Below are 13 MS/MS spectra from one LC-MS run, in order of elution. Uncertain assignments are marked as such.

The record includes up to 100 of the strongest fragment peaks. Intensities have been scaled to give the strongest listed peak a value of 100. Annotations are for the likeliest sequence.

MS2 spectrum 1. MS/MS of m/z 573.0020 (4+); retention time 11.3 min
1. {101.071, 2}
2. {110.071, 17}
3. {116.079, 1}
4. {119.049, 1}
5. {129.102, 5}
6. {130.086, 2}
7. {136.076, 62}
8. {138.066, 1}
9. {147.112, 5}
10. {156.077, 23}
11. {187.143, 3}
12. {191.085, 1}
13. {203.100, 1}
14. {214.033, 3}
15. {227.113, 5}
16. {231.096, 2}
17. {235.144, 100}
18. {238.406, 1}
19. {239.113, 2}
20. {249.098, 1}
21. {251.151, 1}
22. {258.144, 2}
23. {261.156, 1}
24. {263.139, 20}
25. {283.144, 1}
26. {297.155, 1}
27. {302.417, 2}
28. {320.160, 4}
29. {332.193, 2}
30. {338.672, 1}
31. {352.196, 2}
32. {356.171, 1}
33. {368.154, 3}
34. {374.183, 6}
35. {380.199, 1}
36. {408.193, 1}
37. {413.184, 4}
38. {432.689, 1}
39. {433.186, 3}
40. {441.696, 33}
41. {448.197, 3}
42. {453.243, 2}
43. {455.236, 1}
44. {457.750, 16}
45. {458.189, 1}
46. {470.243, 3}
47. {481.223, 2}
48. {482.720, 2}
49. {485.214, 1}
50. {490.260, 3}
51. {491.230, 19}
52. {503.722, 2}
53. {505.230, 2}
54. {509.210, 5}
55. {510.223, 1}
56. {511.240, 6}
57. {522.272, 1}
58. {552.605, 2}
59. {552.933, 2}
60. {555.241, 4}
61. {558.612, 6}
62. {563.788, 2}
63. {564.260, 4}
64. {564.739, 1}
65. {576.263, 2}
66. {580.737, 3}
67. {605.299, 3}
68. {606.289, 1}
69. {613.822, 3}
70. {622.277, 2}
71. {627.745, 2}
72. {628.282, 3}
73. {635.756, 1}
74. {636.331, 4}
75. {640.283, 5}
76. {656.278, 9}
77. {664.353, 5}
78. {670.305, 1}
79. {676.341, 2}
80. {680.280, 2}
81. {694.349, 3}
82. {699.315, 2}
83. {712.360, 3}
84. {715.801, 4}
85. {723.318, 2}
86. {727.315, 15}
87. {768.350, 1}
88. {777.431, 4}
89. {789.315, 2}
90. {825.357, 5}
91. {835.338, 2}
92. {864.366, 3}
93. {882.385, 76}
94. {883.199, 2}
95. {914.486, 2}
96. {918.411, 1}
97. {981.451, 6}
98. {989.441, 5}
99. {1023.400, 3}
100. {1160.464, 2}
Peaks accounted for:
  147.112 y1
  332.193 y3
  490.260 y5
  835.338 y8
  1023.400 y10
  1160.464 y11
  580.737 y11 2+
  680.280 y13 2+
  715.801 y14 2+
  789.315 y15 2+
  352.196 b3
  453.243 b4
  712.360 b7
  129.102 y1-H2O
  130.086 y1-NH3
  258.144 y2-NH3
  635.756 y12-H2O 2+
  522.272 b5-H2O
  694.349 b7-H2O
  187.143 a2
  101.071 imm Q
  110.071 imm H
Possible identities:
  TLHTSTAM(ox)AAQHGMDDDGTGQK	probable, 90%
Calculated mass: 2287.9798 Da | Explained intensity: 12% | Bonds covered: 11 of 21 | From protein: Gelsolin (GSN, P06396) | Specificity: one end was not made by the enzyme

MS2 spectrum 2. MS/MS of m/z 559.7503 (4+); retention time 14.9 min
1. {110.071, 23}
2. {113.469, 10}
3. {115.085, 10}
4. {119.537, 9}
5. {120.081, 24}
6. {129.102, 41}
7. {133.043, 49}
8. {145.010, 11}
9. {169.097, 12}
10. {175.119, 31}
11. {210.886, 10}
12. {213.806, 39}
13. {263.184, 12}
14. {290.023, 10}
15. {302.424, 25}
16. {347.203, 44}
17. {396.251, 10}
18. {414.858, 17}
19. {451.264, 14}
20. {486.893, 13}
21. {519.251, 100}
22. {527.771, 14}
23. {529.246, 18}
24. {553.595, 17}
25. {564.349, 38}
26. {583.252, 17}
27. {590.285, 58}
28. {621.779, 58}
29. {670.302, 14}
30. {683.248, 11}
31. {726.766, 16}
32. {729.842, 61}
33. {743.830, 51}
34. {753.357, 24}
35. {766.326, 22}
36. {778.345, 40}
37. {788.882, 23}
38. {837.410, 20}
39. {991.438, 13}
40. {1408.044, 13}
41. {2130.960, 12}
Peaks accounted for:
  175.119 y1
  347.203 y3
  519.251 y5
  590.285 y6
  766.326 b6
  991.438 b8
  621.779 b11 2+
  414.858 b11 3+
  670.302 b12 2+
  743.830 b13 2+
  110.071 imm H
  120.081 imm F
  133.043 imm C(cam)
Possible identities:
  TC(cam)NH(cam)PVPQHGGPFC(cam)AGDATR	outside chance, 25%
  (cam)-TC(cam)NHPVPQHGGPFC(cam)AGDATR	outside chance, 10%
The doubt is over which residue is modified.

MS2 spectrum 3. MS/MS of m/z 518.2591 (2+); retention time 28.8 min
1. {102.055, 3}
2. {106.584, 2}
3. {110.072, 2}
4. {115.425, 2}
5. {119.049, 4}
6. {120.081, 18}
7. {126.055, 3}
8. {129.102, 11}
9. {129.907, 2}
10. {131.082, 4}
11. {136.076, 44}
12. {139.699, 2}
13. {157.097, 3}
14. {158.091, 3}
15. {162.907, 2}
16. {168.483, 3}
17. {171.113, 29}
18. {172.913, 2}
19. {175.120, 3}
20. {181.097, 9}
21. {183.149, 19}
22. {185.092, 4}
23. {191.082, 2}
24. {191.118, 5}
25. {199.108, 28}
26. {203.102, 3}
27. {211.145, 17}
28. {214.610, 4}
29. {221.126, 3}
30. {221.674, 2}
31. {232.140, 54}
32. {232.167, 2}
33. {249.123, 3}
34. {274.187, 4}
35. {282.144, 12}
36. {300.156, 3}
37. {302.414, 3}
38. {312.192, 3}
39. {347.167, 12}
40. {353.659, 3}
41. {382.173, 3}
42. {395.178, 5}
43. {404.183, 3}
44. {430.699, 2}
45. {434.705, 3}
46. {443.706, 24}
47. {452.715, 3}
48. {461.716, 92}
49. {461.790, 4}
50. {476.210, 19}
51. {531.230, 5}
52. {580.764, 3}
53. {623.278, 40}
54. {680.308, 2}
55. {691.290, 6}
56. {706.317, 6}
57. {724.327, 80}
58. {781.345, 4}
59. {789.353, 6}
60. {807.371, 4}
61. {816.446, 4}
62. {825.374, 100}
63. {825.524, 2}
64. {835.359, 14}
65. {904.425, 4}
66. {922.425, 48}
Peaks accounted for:
  175.120 y1
  232.140 y2
  347.167 y3
  476.210 y4
  623.278 y5
  724.327 y6
  825.374 y7
  922.425 y8
  461.716 y8 2+
  211.145 b2
  312.192 b3
  158.091 y1-NH3
  706.317 y6-H2O
  353.659 y6-H2O 2+
  404.183 y7-H2O 2+
  452.715 y8-H2O 2+
  183.149 a2
  171.113 int. PT-CO
  181.097 int. PT-H2O
  185.092 int. TT-H2O
  199.108 int. PT
  203.102 int. TT
  221.126 int. TF-CO
  249.123 int. TF
  282.144 int. PTT-H2O
  300.156 int. PTT
  691.290 int. PTTFEN(deam)
  102.055 imm E
  120.081 imm F
Possible identities:
  IPTTFEN(deam)GR	secure, 99%
Calculated mass: 1034.5033 Da | Explained intensity: 76% | Bonds covered: 8 of 8 | From protein: Apolipoprotein D (APOD, P05090)

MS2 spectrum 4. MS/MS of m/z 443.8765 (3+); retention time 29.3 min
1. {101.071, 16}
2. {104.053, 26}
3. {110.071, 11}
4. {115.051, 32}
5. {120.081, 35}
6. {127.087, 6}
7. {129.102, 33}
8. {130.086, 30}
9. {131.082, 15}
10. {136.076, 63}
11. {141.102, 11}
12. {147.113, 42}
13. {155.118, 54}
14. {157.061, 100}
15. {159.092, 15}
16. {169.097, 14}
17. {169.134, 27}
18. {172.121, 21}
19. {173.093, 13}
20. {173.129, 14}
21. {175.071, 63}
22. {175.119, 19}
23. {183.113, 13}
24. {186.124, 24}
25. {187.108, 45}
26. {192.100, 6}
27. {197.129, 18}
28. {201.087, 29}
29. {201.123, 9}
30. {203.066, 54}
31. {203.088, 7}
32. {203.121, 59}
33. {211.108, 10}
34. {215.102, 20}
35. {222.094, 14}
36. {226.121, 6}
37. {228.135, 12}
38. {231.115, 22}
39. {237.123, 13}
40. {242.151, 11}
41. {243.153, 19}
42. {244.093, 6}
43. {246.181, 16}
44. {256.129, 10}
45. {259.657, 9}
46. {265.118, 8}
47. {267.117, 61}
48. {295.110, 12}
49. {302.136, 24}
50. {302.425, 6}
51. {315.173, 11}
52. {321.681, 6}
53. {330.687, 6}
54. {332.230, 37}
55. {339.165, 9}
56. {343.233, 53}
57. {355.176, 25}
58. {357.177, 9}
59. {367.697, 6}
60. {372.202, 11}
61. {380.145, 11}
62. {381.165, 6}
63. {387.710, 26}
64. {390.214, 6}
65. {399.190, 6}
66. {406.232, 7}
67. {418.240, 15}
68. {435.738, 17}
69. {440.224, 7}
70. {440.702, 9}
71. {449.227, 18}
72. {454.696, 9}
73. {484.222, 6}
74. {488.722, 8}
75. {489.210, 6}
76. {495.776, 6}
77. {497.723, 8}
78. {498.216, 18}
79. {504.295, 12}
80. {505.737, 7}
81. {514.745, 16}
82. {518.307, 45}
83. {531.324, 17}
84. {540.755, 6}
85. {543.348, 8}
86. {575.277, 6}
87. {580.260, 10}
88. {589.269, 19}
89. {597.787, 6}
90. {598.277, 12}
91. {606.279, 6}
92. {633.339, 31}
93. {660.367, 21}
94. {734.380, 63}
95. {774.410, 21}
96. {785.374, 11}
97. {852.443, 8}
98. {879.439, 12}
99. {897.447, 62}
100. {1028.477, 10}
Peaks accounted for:
  147.113 y1
  332.230 y2
  518.307 y3
  259.657 y3 2+
  633.339 y4
  734.380 y5
  367.697 y5 2+
  897.447 y6
  449.227 y6 2+
  1028.477 y7
  514.745 y7 2+
  203.066 b2
  302.136 b3
  129.102 y1-H2O
  130.086 y1-NH3
  879.439 y6-H2O
  440.224 y6-H2O 2+
  505.737 y7-H2O 2+
  175.071 a2
  380.145 int. YTD
  104.053 imm M
  136.076 imm Y
  159.092 imm W
Possible identities:
  SDVMYTDWK(cam)K	probable, 90%
Calculated mass: 1328.6071 Da | Explained intensity: 35% | Bonds covered: 8 of 9 | From protein: Alpha-1-acid glycoprotein 2 (ORM2, P19652)

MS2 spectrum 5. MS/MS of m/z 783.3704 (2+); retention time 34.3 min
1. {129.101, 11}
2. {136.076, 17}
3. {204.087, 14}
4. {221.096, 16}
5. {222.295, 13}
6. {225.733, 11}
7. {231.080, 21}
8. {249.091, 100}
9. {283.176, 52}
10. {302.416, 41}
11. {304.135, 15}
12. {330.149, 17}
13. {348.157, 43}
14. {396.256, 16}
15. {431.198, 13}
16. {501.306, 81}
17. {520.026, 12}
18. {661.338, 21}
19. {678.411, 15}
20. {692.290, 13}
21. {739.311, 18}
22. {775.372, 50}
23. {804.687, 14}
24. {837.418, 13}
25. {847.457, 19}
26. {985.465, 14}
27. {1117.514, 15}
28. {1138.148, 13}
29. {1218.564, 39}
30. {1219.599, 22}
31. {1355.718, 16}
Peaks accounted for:
  501.306 y4
  661.338 y5
  775.372 y6
  1117.514 y9
  1218.564 y10
  249.091 b2
  348.157 b3
  692.290 b6
  985.465 y8-NH3
  231.080 b2-H2O
  330.149 b3-H2O
  431.198 b4-H2O
  221.096 a2
  283.176 int. PK(cam)
  396.256 int. PK(cam)L
Possible identities:
  M(ox)TVTDQVNC(cam)PK(cam)LS	favoured, 70%

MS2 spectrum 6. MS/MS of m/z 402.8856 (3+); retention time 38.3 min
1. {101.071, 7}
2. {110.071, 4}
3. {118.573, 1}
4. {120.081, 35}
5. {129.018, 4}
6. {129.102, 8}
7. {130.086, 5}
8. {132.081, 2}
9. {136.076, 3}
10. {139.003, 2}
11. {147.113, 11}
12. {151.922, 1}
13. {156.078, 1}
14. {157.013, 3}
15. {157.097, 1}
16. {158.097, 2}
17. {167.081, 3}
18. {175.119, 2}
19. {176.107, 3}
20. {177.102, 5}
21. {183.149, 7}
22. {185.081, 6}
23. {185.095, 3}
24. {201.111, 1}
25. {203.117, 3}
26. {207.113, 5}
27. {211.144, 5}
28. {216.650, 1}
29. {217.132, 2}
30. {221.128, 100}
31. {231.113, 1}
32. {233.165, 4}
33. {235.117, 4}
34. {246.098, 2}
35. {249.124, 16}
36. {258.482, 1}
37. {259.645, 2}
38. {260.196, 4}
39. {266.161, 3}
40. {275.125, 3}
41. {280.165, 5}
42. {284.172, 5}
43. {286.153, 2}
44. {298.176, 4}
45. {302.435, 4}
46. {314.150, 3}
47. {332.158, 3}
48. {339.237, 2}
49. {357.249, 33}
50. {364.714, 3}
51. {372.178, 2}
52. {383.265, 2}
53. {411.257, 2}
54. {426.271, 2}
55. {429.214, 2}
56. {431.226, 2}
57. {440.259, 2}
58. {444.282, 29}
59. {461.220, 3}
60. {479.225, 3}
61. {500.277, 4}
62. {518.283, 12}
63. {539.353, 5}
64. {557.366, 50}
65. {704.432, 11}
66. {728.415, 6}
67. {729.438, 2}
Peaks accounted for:
  147.113 y1
  284.172 y2
  518.283 y4
  259.645 y4 2+
  728.415 y6
  364.714 y6 2+
  332.158 b3
  479.225 b4
  129.102 y1-H2O
  130.086 y1-NH3
  266.161 y2-H2O
  314.150 b3-H2O
  461.220 b4-H2O
  217.132 a2
  372.178 int. PHH
  429.214 int. PSFP
  110.071 imm H
  120.081 imm F
Possible identities:
  FPSFPLPHHK	favoured, 75%

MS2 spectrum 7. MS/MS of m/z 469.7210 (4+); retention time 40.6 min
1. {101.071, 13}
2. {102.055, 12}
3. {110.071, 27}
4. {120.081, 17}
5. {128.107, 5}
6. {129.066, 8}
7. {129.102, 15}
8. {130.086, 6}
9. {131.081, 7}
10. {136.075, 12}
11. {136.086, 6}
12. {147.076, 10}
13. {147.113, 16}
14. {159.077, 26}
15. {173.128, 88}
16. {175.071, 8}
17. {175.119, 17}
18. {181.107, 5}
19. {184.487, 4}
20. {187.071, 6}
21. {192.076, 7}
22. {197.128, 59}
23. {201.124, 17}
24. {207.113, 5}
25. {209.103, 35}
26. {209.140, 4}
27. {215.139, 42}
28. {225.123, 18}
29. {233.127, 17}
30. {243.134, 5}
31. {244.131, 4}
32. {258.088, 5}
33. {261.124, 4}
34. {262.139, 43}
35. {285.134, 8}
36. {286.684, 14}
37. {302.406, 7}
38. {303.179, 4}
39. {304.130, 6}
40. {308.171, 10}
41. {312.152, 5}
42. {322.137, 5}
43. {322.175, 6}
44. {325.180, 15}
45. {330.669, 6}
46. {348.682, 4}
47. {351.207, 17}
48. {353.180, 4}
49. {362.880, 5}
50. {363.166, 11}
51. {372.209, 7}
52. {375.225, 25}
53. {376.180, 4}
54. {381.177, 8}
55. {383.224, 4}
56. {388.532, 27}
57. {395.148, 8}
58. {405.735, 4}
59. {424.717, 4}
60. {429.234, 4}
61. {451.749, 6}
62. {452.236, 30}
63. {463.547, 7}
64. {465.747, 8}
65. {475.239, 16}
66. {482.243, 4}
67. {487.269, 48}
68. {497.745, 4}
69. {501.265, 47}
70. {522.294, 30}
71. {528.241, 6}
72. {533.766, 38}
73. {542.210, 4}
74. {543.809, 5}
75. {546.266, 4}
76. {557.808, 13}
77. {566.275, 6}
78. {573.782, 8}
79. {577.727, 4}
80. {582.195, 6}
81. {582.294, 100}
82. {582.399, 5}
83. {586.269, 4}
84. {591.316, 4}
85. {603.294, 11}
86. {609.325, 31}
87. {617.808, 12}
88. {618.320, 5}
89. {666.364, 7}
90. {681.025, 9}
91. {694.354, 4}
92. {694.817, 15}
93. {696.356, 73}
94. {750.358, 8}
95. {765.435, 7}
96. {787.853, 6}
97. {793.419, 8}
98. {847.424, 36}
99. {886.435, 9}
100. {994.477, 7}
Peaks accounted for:
  175.119 y1
  475.239 y3
  603.294 y4
  750.358 y5
  847.424 y6
  994.477 y7
  497.745 y7 2+
  566.275 y8 2+
  694.817 y10 2+
  463.547 y10 3+
  787.853 y12 2+
  201.124 b2
  586.269 y4-NH3
  173.128 a2
  395.148 int. PC(cam)H
  101.071 imm Q
  102.055 imm E
  110.071 imm H
  120.081 imm F
  136.075 imm Y
Possible identities:
  TVTGEPC(cam)HFPFQYHR	secure, 99%
Calculated mass: 1874.8522 Da | Explained intensity: 23% | Bonds covered: 10 of 14 | From protein: Coagulation factor XII (F12, P00748) | Specificity: one end was not made by the enzyme

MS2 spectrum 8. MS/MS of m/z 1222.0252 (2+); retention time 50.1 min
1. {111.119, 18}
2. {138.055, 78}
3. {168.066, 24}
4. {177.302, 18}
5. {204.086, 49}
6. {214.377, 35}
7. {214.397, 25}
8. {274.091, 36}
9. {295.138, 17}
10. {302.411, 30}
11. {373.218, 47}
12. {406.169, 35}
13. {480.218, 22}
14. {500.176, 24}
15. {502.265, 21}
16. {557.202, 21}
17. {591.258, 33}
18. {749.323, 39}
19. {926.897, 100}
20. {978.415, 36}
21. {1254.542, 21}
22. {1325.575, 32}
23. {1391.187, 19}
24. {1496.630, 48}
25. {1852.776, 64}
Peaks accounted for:
  373.218 y3
  502.265 y4
  749.323 y6
  978.415 y8
  1254.542 y10
  1325.575 y11
  1496.630 y13
  1852.776 y16
  926.897 y16 2+
  406.169 b4
  591.258 b6
Possible identities:
  GQYGGQPC(cam)VGNAFETQSC(cam)EPTR	probable, 90%
Calculated mass: 2442.0329 Da | Explained intensity: 53% | Bonds covered: 9 of 21 | From protein: Complement component C7 (C7, P10643) | Specificity: one end was not made by the enzyme

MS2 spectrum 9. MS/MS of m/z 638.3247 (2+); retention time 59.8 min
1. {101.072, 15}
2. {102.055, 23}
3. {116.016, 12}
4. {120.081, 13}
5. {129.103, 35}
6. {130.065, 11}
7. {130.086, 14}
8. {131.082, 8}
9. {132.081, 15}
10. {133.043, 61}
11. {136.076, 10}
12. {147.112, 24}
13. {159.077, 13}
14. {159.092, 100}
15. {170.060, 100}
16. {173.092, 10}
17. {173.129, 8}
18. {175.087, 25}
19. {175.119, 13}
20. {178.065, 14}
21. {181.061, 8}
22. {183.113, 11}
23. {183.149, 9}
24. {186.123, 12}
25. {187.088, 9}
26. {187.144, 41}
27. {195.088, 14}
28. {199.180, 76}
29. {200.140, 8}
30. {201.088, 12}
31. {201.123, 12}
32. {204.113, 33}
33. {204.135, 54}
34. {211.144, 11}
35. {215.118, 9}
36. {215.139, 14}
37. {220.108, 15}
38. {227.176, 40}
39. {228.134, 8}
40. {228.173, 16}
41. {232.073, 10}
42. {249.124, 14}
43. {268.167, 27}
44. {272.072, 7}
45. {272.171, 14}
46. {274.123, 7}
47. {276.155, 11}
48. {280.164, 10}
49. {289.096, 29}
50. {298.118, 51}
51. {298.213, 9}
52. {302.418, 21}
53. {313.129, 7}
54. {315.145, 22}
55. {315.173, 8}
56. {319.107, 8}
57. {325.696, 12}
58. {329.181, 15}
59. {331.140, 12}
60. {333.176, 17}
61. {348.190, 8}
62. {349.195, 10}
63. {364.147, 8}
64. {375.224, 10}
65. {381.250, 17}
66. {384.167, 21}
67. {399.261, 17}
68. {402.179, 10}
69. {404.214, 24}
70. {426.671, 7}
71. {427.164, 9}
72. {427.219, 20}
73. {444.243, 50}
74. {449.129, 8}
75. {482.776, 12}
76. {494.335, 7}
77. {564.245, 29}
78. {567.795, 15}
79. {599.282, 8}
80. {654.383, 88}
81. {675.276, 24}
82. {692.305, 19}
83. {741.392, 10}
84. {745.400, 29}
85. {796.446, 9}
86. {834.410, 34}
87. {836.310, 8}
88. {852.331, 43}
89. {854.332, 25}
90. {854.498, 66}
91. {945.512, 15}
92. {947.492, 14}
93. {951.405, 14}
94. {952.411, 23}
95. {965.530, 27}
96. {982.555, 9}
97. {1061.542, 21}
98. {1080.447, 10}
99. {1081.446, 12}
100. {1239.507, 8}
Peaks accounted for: no ion series assigned
Possible identities: none found

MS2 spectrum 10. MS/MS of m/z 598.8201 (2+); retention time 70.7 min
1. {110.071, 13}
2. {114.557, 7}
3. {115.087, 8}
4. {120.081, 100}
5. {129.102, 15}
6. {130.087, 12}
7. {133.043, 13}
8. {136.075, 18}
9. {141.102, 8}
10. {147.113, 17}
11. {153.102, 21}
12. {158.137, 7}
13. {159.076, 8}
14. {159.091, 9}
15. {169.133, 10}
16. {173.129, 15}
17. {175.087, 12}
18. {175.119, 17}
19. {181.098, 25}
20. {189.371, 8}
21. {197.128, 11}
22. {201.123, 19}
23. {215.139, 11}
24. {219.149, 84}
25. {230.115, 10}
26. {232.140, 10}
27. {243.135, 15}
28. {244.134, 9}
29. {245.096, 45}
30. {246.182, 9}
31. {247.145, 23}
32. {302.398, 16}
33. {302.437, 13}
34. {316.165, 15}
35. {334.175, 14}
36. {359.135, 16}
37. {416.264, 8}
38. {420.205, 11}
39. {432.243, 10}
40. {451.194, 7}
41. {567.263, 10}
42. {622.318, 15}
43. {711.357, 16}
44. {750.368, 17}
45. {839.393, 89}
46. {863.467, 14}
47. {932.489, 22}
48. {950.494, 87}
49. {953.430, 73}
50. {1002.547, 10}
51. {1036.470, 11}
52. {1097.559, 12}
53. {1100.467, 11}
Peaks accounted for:
  147.113 y1
  246.182 y2
  432.243 y4
  622.318 y5
  750.368 y6
  863.467 y7
  950.494 y8
  1097.559 y9
  247.145 b2
  334.175 b3
  129.102 y1-H2O
  130.087 y1-NH3
  932.489 y8-H2O
  316.165 b3-H2O
  219.149 a2
  173.129 int. SL-CO
  201.123 int. SL
  120.081 imm F
  159.091 imm W
Possible identities:
  VFSLQW(kyn)GEVK	probable, 90%
Calculated mass: 1195.6237 Da | Explained intensity: 47% | Bonds covered: 8 of 9 | From protein: Complement factor I (CFI, P05156)

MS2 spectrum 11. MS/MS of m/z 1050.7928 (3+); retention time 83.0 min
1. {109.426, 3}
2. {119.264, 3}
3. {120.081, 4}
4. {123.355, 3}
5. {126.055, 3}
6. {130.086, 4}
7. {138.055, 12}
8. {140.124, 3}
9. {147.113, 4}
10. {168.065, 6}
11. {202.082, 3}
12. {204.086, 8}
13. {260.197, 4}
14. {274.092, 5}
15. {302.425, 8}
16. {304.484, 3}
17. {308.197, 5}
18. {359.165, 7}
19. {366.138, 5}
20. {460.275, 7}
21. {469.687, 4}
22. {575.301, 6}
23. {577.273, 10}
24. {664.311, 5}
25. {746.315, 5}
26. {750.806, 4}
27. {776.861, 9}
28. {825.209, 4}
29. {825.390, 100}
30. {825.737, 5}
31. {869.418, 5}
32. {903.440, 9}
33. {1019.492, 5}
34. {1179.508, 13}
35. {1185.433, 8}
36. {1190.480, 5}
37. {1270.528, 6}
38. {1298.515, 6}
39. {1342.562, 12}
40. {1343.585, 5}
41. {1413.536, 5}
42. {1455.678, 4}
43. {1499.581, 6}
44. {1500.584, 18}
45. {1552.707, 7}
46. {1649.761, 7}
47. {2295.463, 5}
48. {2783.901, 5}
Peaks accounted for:
  825.390 y7
  1500.584 y13
  120.081 imm F
Possible identities:
  STVNEKPKYAEISSDEDNDSDEAFESSR selected as M+1	outside chance, 25%
  C(cam)IHPFTAC(cam)DPSDYERNQEQC(cam)PVAVEK	outside chance, 10%
  STVN(deam)EKPKYAEISSDEDNDSDEAFESSR	outside chance, 5%

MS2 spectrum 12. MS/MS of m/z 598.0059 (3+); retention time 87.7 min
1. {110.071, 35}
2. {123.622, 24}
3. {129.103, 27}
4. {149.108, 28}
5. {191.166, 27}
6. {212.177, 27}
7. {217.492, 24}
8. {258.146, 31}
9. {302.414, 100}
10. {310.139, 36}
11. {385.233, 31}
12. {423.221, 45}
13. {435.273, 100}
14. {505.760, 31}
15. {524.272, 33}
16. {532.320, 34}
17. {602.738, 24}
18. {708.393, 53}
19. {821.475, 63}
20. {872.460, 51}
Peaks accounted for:
  423.221 y3
  524.272 y4
  708.393 y6
  821.475 y7
  435.273 b4
  532.320 b5
  872.460 b8
  129.103 y1-H2O
  258.146 y2-H2O
  310.139 int. PPD
  110.071 imm H
Possible identities:
  HIIAPPDQVIALTFEK	probable, 90%
Calculated mass: 1790.9931 Da | Explained intensity: 62% | Bonds covered: 7 of 15 | From protein: Procollagen C-endopeptidase enhancer 1 (PCOLCE, Q15113) | Specificity: one end was not made by the enzyme

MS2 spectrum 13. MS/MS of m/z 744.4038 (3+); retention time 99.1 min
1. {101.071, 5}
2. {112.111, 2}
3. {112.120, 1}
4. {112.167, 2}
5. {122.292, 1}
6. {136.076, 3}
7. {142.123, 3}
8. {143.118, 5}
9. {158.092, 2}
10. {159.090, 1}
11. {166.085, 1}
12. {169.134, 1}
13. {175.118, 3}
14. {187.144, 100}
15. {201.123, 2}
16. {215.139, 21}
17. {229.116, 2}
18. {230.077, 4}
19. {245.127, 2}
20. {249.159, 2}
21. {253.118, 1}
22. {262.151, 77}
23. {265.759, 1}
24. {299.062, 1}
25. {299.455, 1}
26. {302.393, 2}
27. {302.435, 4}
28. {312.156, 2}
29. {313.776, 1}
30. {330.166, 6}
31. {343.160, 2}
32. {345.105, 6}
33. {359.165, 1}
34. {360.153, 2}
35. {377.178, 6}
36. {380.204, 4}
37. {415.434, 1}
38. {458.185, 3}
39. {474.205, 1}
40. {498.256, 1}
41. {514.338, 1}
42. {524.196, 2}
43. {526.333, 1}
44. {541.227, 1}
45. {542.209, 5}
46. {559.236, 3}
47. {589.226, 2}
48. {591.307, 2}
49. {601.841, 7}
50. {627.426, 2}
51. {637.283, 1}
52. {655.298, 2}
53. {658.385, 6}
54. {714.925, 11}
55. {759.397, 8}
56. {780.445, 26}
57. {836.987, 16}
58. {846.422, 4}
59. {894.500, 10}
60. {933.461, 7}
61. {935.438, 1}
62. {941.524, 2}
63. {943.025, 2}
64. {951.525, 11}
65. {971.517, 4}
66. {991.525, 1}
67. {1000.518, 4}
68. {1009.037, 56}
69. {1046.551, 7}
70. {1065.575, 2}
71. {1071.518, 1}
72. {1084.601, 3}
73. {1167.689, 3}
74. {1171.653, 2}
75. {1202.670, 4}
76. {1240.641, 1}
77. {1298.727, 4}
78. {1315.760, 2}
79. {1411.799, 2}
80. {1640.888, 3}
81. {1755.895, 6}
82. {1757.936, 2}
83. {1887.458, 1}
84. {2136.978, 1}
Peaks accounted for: no ion series assigned
Possible identities: unknown

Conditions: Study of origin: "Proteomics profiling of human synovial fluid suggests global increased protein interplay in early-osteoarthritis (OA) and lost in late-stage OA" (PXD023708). Origin (species): Homo sapiens. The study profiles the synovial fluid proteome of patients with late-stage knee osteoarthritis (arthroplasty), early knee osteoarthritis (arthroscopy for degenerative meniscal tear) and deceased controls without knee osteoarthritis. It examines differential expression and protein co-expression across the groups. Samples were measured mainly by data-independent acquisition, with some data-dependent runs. The peptides result from digestion with trypsin. Instrument: Q Exactive HF-X (fragmentation by HCD).